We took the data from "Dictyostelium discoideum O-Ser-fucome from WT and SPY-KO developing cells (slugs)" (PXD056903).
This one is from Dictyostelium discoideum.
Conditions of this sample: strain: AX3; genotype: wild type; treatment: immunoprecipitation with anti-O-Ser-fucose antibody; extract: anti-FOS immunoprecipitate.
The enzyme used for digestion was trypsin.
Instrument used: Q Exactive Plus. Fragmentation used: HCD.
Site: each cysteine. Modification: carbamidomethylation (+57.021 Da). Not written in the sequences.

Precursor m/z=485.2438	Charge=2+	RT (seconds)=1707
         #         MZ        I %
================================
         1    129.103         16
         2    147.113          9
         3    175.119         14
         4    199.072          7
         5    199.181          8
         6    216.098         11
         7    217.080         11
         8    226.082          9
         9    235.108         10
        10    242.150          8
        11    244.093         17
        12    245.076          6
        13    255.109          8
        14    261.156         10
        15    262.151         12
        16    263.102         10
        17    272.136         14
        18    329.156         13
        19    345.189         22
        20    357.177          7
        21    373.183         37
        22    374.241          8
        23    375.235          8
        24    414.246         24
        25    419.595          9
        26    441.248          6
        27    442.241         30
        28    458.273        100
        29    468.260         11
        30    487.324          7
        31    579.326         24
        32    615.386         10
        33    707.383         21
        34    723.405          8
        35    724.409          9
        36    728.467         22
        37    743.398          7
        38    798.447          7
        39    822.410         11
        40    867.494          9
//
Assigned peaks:
y1	175.119
y2	262.151
y3	375.235
y5	579.326
y6	707.383
y7	822.410
b2	263.102
y6-H2O++	345.189
a2	235.108
Top hit: FDQGFISR - 99%
Calculated mass: 968.4716 Da; Share of listed intensity explained: 22%; Backbone bonds with an ion: 6 of 7; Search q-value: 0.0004; Taxon: Dictyostelium discoideum; Observed mass: 968.473 Da; Order not fixed by the main ion series: G4-F5